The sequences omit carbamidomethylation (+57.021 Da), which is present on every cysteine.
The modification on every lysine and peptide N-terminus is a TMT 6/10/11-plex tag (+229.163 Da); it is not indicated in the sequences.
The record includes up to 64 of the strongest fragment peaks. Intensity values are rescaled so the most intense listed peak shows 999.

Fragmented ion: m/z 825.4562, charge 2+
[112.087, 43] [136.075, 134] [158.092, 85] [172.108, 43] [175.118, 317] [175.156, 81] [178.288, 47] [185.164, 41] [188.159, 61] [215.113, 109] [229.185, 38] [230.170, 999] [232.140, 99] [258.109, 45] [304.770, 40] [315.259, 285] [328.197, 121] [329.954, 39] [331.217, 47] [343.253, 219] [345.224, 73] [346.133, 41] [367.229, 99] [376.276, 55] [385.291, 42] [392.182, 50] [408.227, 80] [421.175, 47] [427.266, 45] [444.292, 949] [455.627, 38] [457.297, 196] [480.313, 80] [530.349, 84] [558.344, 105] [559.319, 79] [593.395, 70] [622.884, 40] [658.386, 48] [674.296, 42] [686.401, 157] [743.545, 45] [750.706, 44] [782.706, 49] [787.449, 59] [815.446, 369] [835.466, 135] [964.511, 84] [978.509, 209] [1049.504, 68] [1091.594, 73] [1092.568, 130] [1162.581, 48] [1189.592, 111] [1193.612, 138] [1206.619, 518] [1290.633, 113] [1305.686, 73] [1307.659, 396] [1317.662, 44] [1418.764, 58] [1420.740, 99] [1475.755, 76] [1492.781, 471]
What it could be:
1. INTQEYLDVLGR (near certain)
Error: -0.5 ppm
Matched intensity: 77%
Cleavages seen: 11 of 11
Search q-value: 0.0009
Measured neutral mass: 1648.898 Da
Fragment assignments: 175.118 y1, 232.140 y2, 345.224 y3, 444.292 y4, 559.319 y5, 835.466 y7, 964.511 y8, 1092.568 y9, 1193.612 y10, 1307.659 y11, 343.253 b1, 457.297 b2, 558.344 b3, 686.401 b4, 815.446 b5, 978.509 b6, 1091.594 b7, 1206.619 b8, 1305.686 b9, 1418.764 b10, 158.092 y1-NH3, 215.113 y2-NH3, 328.197 y3-NH3, 427.266 y4-NH3, 1290.633 y11-NH3, 1189.592 b8-NH3, 315.259 a1, 530.349 a3, 787.449 a5, 258.109 int(QE), 392.182 int(YLD), 421.175 int(QEY), 112.087 imm R-NH3, 136.075 imm Y, 230.170 tag ion

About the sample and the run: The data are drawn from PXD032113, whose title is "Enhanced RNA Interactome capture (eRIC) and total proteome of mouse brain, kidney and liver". Organism of origin: Mus musculus. Sample conditions: strain: C57BL/6J; genotype: wild type. Enzyme used for proteolysis: trypsin. The peptides were measured on Orbitrap Fusion Lumos.